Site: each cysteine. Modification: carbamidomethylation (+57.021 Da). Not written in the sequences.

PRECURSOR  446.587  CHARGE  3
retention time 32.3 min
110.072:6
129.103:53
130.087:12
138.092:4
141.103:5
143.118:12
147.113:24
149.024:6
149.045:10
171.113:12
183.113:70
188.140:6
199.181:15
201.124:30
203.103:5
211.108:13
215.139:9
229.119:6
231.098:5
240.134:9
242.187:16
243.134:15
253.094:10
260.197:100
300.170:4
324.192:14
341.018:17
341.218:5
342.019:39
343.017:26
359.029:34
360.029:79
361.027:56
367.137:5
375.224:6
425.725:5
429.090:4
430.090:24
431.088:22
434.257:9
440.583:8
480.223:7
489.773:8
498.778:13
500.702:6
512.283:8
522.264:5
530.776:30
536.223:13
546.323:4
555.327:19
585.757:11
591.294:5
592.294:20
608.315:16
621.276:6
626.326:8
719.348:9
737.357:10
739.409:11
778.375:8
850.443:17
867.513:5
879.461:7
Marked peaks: 147.11 -> y1+ +K; 260.20 -> y2+ +L; 375.22 -> y3+ +D; 512.28 -> y4+ +H; 626.33 -> y5+ +N; 739.41 -> y6+ +L; 867.51 -> y7+ +K; 434.26 -> y7++; 498.78 -> y8++ +E; 229.12 -> b2+ +EV; 300.17 -> b5++ +LEK; 129.10 -> y1-H2O+; 130.09 -> y1-NH3+; 242.19 -> y2-H2O+; 608.32 -> y5-H2O+; 489.77 -> y8-H2O++; 211.11 -> b2-H2O+; 324.19 -> b3-H2O+; 530.78 -> b9-H2O++; 201.12 -> a2+; 440.58 -> p-H2O+++; 367.14 -> int. NHD; 480.22 -> int. LNHD; 110.07 -> immonium H
Peptide call: EVLEKLNHDLK
Match confidence: 0.99
Modifications: none
Bond coverage: 9 of 10
Protein match: Lariat debranching enzyme (DBR1, Q9UK59)
Neutral mass: 1336.739 Da

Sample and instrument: The biological material was derived from Homo sapiens. The digest was prepared with trypsin. Fragmentation | HCD.